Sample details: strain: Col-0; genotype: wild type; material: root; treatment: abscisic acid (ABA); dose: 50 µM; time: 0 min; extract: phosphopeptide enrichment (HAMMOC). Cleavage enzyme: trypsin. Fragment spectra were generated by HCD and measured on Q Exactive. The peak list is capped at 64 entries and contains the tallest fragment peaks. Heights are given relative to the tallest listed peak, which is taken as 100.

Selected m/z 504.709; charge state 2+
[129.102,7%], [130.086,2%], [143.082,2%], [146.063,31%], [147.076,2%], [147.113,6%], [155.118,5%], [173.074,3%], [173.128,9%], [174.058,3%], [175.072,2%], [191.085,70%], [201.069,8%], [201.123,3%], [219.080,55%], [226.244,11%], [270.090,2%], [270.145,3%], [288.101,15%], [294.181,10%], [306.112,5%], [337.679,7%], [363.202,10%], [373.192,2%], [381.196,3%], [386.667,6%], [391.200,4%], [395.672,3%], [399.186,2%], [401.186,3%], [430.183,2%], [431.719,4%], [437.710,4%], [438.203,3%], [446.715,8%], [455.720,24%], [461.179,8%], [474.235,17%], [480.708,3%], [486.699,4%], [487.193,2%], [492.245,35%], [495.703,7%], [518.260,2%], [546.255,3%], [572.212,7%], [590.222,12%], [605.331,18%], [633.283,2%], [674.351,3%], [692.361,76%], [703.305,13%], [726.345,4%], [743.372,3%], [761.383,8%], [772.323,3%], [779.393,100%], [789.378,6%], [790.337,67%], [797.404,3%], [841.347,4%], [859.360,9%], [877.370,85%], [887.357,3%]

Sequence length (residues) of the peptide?
Length: 8 residues.

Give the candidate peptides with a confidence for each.
MSSIES(ph)FK (very high)

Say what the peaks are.
  129.102 y(1)-H2O
  130.086 y(1)-NH3
  147.076 internal-SS-CO
  147.113 y(1)
  173.128 internal-SI-CO
  175.072 internal-SS
  191.085 a(2)
  201.069 b(2)-H2O
  201.123 internal-SI
  219.080 b(2)
  288.101 b(3)-H2O
  294.181 y(2)
  306.112 b(3)
  363.202 y(3)-H3PO4
  386.667 y(6)-H2O^2
  395.672 y(6)^2
  401.186 b(4)-H2O
  430.183 y(7)-H2O^2
  455.720 precursor-H3PO4^2
  461.179 y(3)
  492.245 y(4)-H3PO4
  495.703 precursor-H2O^2
  572.212 y(4)-H2O
  590.222 y(4)
  605.331 y(5)-H3PO4
  692.361 y(6)-H3PO4
  703.305 y(5)
  772.323 y(6)-H2O
  779.393 y(7)-H3PO4
  790.337 y(6)
  859.360 y(7)-H2O
  877.370 y(7)

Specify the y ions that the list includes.
y1, y2, y3, y4, y5, y6 and y7.